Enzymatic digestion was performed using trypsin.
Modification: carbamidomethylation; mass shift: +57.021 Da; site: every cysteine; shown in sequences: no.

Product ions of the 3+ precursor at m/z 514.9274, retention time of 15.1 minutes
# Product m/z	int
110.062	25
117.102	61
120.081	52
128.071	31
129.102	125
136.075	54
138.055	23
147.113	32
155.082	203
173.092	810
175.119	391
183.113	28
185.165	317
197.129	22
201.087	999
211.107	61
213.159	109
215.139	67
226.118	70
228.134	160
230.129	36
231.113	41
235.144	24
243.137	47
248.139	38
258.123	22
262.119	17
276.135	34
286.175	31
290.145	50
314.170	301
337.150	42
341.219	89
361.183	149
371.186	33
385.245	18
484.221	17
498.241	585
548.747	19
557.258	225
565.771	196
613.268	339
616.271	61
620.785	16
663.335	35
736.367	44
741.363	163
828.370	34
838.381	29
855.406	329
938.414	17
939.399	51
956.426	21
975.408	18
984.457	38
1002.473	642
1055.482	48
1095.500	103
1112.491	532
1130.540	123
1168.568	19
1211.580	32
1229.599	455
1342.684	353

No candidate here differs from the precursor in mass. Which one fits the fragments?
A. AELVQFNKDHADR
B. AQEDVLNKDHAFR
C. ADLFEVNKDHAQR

AELVQFNKDHADR, labeled A.

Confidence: 99%
Annotated peaks: 120.081: imm F, 173.092: a2, 175.119: y1, 185.165: LV-28 internal, 201.087: b2, 213.159: LV internal, 228.134: VQ internal, 248.139: QF-28 internal, 262.119: FN internal, 276.135: QF internal, 286.175: a3, 290.145: y2, 314.170: b3, 341.219: LVQ internal, 361.183: y3, 371.186: y6^2, 498.241: y4, 557.258: y9-17^2, 565.771: y9^2, 613.268: y5, 663.335: y11-17^2, 736.367: y12^2, 741.363: y6, 838.381: y7-17, 855.406: y7, 984.457: y8-18, 1002.473: y8, 1130.540: y9, 1211.580: y10-18, 1229.599: y10, 1342.684: y11